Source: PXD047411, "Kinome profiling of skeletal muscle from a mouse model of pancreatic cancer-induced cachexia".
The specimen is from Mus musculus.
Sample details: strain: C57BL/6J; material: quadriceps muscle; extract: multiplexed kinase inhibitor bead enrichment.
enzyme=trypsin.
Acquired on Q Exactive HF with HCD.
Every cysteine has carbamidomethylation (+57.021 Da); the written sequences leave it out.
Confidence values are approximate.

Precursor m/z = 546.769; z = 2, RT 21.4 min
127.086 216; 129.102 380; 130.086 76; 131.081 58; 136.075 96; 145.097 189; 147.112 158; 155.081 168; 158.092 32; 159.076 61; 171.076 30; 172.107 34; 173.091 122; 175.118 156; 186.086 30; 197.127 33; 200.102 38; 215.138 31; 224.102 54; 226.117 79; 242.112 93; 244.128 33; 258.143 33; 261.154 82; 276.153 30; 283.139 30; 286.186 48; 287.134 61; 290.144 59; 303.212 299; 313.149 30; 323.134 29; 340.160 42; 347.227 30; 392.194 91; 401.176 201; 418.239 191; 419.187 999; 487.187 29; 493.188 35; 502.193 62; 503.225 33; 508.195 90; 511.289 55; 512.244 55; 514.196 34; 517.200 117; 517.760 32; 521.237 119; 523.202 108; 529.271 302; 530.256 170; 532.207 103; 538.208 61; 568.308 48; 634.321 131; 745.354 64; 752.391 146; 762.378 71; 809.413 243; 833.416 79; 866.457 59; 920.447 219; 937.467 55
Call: ATSAQIEMNK (0.99)
Mods: none
Chemical formula: C44H77N13O17S
Backbone bonds with an ion: 8 of 9
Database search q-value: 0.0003
Measured neutral mass: 1091.523 Da
Peptide ends: one end was not made by the enzyme
Order not shown by the fragments: A1-T2
Fragment matches: y1 147.112; y2 261.154; y3 392.194; y4 521.237; y5 634.321; y6 762.378; y7 833.416; y8 920.447; b2 173.091; y1-H2O 129.102; y1-NH3 130.086; y2-NH3 244.128; y4-H2O 503.225; y6-NH3 745.354; b2-H2O 155.081; b3-H2O 242.112; b4-H2O 313.149; a2 145.097; int. SAQ 287.134